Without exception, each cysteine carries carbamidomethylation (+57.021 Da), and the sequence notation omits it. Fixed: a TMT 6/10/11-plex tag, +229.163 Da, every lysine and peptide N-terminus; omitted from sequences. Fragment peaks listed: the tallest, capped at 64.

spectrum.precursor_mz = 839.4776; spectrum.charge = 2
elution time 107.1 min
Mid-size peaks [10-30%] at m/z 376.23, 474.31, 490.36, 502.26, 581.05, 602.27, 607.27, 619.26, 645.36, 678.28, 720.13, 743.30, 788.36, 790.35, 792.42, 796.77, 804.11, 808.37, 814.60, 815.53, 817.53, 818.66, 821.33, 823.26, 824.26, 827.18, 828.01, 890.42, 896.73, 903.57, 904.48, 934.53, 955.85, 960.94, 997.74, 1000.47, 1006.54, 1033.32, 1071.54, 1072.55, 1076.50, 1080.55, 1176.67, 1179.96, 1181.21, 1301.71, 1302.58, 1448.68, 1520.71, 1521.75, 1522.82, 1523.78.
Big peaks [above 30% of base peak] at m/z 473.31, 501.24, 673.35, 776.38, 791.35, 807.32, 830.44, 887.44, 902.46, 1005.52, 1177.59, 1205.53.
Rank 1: FTEAIVDAEPK 0.99
Modifications: only the fixed ones | Precursor error: +0.9 ppm | Intensity explained: 48% | Bond coverage: 9 of 10 | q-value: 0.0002 | From protein: Target of Nesh-SH3 (ABI3BP, Q7Z7G0) | Position in protein: 81-91 | Residues the ladder does not order: T2-E3
Assignments:
y1	376.23
y2	473.31
y3	602.27
y4	673.35
y5	788.36
y6	887.44
y7	1000.47
y7++	501.24
y8	1071.54
y10	1301.71
b3	607.27
b4	678.28
b5	791.35
b6	890.42
b7	1005.52
b8	1076.50
b9	1205.53
p-H2O++	830.44
y2 13C	474.31
b5 13C	792.42
b7 13C	1006.54
y8 13C	1072.55

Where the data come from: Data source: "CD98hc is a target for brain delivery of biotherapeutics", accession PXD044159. Material from Homo sapiens was analysed. Cleaved with trypsin. Acquisition: CID on Orbitrap Fusion. Expect fragment mass errors of up to 0.5 m/z.